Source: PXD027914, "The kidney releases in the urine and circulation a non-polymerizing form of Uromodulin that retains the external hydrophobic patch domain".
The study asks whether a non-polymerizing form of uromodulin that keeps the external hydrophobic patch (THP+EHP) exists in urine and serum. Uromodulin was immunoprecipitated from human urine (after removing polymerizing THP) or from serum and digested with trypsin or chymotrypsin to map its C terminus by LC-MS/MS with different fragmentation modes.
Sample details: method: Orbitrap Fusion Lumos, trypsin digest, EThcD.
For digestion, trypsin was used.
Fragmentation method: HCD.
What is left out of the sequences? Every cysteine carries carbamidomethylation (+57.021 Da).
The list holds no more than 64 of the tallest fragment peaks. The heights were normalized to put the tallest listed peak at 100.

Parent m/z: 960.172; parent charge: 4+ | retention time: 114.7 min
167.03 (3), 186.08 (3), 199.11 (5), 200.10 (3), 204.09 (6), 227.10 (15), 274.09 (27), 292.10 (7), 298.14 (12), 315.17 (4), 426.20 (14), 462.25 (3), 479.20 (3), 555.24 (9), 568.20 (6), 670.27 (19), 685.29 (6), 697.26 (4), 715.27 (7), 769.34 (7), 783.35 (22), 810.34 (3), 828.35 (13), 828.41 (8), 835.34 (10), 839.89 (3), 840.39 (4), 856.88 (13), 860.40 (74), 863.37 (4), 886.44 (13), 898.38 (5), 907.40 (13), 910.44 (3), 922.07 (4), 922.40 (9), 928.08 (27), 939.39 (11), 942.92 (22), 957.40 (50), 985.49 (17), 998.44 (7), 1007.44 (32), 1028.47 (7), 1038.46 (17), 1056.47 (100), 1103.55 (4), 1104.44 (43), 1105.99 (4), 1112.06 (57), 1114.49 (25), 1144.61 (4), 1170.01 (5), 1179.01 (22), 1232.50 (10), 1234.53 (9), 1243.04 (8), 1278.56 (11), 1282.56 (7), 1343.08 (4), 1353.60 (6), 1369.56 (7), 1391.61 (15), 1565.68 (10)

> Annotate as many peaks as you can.
m/z 835.34: y6
m/z 1104.44: y9
m/z 1232.50: y10
m/z 1369.56: y11
m/z 685.29: y11²⁺
m/z 1565.68: y13
m/z 783.35: y13²⁺
m/z 856.88: y14²⁺
m/z 907.40: y15²⁺
m/z 942.92: y16²⁺
m/z 1007.44: y17²⁺
m/z 1114.49: y19²⁺
m/z 1179.01: y20²⁺
m/z 1243.04: y21²⁺
m/z 1278.56: y22²⁺
m/z 1343.08: y23²⁺
m/z 1391.61: y24²⁺
m/z 928.08: y24³⁺
m/z 568.20: b5
m/z 715.27: b6
m/z 828.35: b7
m/z 957.40: b8
m/z 479.20: b8²⁺
m/z 1056.47: b9
m/z 1282.56: b11
m/z 1353.60: b12
m/z 863.37: b15²⁺
m/z 998.44: y17-H2O²⁺
m/z 1105.99: y19-NH3²⁺
m/z 1170.01: y20-H2O²⁺
m/z 1234.53: y21-NH3²⁺
m/z 697.26: b6-H2O
m/z 810.34: b7-H2O
m/z 939.39: b8-H2O
m/z 1038.46: b9-H2O
m/z 1028.47: a9
m/z 199.11: internal-PE-CO
m/z 200.10: internal-AQ
m/z 227.10: internal-PE
m/z 298.14: internal-PEA
m/z 426.20: internal-PEAQ
m/z 462.25: internal-PVHQ
m/z 555.24: internal-PEAQE
m/z 670.27: internal-PEAQED

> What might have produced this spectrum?
EGDHEFLEVPEAQEDVEATFPVHQPGN(deam)YSCSYR (prob. 0.95)

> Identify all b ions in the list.
b5, b6, b7, b8, b9, b11, b12 and b15.

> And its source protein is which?
Alpha-1B-glycoprotein (A1BG, P04217), residues 153 to 185.

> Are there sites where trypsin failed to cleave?
Zero missed sites.

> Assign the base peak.
At m/z 1056.47 the ion is b9, which denotes the first 9 residues (EGDHEFLEV), charge 1+.